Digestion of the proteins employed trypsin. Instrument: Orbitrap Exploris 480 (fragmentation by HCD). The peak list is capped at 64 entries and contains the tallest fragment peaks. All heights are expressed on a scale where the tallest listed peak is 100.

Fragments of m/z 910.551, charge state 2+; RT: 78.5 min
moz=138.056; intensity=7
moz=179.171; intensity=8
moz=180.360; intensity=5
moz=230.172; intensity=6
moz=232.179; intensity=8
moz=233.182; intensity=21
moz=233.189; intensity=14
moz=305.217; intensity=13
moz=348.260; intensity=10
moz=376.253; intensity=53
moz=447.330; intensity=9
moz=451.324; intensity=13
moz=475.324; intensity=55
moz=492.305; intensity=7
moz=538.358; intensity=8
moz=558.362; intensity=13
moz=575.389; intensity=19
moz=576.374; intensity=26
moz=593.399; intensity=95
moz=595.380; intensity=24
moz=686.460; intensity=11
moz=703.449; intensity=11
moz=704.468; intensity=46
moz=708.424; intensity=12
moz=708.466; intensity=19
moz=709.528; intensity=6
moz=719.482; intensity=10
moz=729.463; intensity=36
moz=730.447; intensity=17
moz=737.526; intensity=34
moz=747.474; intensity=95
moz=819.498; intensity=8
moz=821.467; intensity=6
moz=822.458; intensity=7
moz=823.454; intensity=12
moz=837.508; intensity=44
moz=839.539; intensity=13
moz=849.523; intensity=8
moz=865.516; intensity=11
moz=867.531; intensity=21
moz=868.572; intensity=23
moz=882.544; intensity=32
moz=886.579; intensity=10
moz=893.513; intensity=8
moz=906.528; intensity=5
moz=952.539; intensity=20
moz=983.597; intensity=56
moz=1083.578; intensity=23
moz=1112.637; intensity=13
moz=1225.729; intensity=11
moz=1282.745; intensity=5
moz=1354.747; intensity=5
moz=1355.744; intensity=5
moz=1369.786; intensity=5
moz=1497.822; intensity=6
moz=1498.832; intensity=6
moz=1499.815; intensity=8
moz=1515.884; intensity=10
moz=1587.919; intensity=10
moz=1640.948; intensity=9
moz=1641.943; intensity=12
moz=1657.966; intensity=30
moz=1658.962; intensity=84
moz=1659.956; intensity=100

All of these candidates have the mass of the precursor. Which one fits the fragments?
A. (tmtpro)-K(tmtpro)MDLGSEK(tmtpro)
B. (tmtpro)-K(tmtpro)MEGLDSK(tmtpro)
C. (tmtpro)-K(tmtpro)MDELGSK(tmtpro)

C: (tmtpro)-K(tmtpro)MDELGSK(tmtpro). The number of matched b and y ions is 8 for A, 8 for B and 14 for C.

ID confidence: very strong
Fragment matches:
451.324: y1
538.358: y2
595.380: y3
708.466: y4
837.508: y5
952.539: y6
1083.578: y7
737.526: b1
868.572: b2
983.597: b3
1112.637: b4
1225.729: b5
1282.745: b6
1369.786: b7
819.498: y5-H2O
709.528: a1
305.217: intact tag